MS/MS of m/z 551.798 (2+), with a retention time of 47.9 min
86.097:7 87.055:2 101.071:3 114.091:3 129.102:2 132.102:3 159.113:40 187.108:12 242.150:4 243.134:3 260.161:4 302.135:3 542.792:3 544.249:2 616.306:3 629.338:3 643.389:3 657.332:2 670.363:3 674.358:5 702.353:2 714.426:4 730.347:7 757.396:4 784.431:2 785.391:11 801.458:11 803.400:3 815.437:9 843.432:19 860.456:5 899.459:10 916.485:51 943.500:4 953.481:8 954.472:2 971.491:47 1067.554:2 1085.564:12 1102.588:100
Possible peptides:
1. SVDSARNLQL, 99%
Mods: none | Theoretical neutral mass: 1101.5778 Da | Backbone bonds with an ion: 8 of 9 | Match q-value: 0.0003 | Protein: Lon protease homolog 2, peroxisomal (LONP2, Q86WA8) | Location: 32-41 | Observed mass: 1101.581 Da | Order not shown by the fragments: S1-V2
Annotation:
86.10	imm L/I
87.06	imm N
101.07	imm Q
114.09	y(1)-18
132.10	y(1)
159.11	a(2)
187.11	b(2)
242.15	y(2)-18
243.13	y(2)-17
260.16	y(2)
302.14	b(3)
542.79	precursor-18(2+)
616.31	b(6)
643.39	y(5)
702.35	a(7)
714.43	y(6)
730.35	b(7)
784.43	y(7)-17
801.46	y(7)
815.44	a(8)
843.43	b(8)
899.46	y(8)-17
916.49	y(8)
943.50	a(9)
953.48	b(9)-18
954.47	b(9)-17
971.49	b(9)
1102.59	precursor

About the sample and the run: The specimen is from Homo sapiens. Sample details: run type: fraction series; strain: SK-N-MC expressing HLA-A*02:01; material: cells; health: Ewing sarcoma; treatment: untreated; extract: HLA class I peptides (bb7.2 immunoprecipitation); fraction: 7. The peptides went into the measurement without being digested by a protease. The peptides were measured on Orbitrap Fusion.